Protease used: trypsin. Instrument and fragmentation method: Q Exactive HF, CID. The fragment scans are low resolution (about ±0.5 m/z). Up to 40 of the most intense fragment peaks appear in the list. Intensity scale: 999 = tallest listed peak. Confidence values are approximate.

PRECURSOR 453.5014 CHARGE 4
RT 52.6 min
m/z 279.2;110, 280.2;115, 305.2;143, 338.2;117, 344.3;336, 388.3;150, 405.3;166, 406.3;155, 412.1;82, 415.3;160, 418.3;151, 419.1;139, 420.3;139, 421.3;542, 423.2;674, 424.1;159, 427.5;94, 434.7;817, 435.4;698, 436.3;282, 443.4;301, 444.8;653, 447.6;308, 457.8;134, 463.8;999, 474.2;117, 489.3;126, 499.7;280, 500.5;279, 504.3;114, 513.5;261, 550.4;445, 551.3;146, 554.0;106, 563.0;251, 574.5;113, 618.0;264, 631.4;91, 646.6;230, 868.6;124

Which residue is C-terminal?
Lysine, written K.

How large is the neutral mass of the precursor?
Result 1809.976 Da; calc: (m/z − 1.00728) × 4.

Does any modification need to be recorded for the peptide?
Yes - a TMTpro tag on K13.

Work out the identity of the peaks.
y2+ +VK(tmtpro) (550.4), y3++ +H (344.3), y5++ +VV (443.4), y7++ +FD (574.5), y8++ +S (618.0), y9++ +G (646.6), b3+ +ERH (423.2), b9++ (513.5), b10++ +V (563.0), b11++ +H (631.4), b11+++ (421.3), y5-NH3+ (868.6), b3-H2O+ (405.3), b9-H2O++ (504.3), b10-H2O++ (554.0), b8++ or y10+++ (463.8), b3+ iso1 (424.1), y2+ iso1 (551.3)

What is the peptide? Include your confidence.
ERHPGSFDVVHVK(tmtpro)
Match confidence: almost certain

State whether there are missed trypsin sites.
1, after R2.